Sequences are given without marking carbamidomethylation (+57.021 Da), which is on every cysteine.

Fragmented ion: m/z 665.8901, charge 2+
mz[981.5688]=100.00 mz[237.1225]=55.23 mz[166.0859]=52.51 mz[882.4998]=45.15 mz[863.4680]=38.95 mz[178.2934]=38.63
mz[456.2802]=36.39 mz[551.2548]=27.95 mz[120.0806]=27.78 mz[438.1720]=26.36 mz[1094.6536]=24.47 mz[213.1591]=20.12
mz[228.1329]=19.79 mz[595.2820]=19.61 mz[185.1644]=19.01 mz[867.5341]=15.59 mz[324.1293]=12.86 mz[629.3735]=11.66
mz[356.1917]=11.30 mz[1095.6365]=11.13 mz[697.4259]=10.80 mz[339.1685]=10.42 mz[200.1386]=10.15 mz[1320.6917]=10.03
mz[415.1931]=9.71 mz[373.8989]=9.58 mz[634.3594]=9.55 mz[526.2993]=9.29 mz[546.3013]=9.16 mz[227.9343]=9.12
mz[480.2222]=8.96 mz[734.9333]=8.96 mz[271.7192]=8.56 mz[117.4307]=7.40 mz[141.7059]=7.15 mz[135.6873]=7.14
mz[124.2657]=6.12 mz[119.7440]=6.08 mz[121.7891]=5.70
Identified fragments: imm. F (120.0806), y1 (166.0859), a2 (185.1644), int NI-CO (200.1386), b2 (213.1591), int NI (228.1329), y2 (237.1225), int GNIA (356.1917), b5 (456.2802), y6 (634.3594), b7 (697.4259), b9 (867.5341), b10 (981.5688), b11 (1094.6536)
Ranking: {"VISGVLQLGNIAF": "99%"}
Modifications: none
Formula: C62H103N15O17
Precursor mass error: +0.0 ppm
Bonds covered: 7 of 12
Protein: Myosin-9 (Myh9, Q8VDD5)
Position in protein: 342-354
Neutral mass: 1329.766 Da

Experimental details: Derived from Mus musculus. Experimental condition: material: CD4+ effector T cells; extract: Strep-Tactin affinity purification of PD-1 complexes. The proteins were cleaved with trypsin. These spectra were measured on Orbitrap Fusion Lumos. Fragment peaks have been charge-reduced to 1+ wherever their charge could be determined.